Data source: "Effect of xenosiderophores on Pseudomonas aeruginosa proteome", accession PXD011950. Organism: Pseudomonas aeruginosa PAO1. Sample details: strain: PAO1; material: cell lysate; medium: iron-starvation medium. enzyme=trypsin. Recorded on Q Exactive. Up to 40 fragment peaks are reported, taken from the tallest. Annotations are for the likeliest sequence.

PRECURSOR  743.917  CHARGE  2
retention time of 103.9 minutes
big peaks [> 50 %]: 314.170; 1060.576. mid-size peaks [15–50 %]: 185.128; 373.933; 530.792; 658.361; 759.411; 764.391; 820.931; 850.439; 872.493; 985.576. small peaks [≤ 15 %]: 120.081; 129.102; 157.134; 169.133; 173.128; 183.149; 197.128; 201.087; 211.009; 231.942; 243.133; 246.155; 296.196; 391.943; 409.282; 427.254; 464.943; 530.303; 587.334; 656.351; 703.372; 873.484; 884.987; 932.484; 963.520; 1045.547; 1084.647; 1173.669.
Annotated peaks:
120.08,imm(F)
129.10,y1-H2O
157.13,a2
185.13,b2
201.09,internal-AE
243.13,internal-EL
314.17,b3
427.25,b4
530.79,y9^2
587.33,y10^2
703.37,y6
850.44,y7
963.52,y8
1060.58,y9
1173.67,y10
Rank 1: IAELPLFAAEERK (confidence 99%)
Mods: none | Molecular formula: C68H111N17O20 | Explained intensity: 53% | Source protein: PvdL (pvdL, Q9I157) | Organism: Pseudomonas aeruginosa | Observed mass: 1485.819 Da